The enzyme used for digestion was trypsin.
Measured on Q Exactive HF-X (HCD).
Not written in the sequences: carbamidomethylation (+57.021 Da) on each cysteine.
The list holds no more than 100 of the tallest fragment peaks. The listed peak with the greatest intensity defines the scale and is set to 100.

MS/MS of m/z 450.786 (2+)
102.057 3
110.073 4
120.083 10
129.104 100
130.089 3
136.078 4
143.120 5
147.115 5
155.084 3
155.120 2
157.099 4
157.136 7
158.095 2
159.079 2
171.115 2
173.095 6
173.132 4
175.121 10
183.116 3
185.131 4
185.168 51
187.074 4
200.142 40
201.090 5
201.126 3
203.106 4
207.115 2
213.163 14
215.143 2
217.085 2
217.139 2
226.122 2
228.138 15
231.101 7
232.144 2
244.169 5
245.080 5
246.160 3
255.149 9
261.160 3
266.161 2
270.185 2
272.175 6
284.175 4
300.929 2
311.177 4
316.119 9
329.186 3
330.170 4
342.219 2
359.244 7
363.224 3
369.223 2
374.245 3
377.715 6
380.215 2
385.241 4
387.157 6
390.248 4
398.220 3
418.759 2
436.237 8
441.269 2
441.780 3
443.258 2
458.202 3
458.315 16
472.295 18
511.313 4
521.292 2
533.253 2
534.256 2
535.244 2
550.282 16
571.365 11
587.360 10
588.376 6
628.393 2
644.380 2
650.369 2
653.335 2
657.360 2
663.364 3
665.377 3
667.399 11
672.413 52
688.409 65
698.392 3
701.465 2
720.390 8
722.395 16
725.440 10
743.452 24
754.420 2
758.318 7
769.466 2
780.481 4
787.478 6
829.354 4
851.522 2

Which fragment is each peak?
175.121 (y1 +R), 246.160 (y2 +A), 359.244 (y3 +I), 458.315 (y4 +V), 587.360 (y5 +E), 688.409 (y6 +T), 787.478 (y7 +V), 213.163 (b2 +LV), 443.258 (b4 +TE), 158.095 (y1-NH3), 342.219 (y3-NH3), 769.466 (y7-H2O), 385.241 (y7-H2O²⁺), 185.168 (a2), 441.780 (precursor-H2O²⁺), 330.170 (internal VTE), 102.057 (immonium E)

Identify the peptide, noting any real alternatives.
LVTEVIAR (secure, 99%)

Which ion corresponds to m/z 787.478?
The ion y7 accounts for m/z 787.478: the last 7 residues (VTEVIAR), charge 1+.

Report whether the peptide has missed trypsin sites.
It has none.

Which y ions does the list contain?
y1, y2, y3, y4, y5, y6 and y7.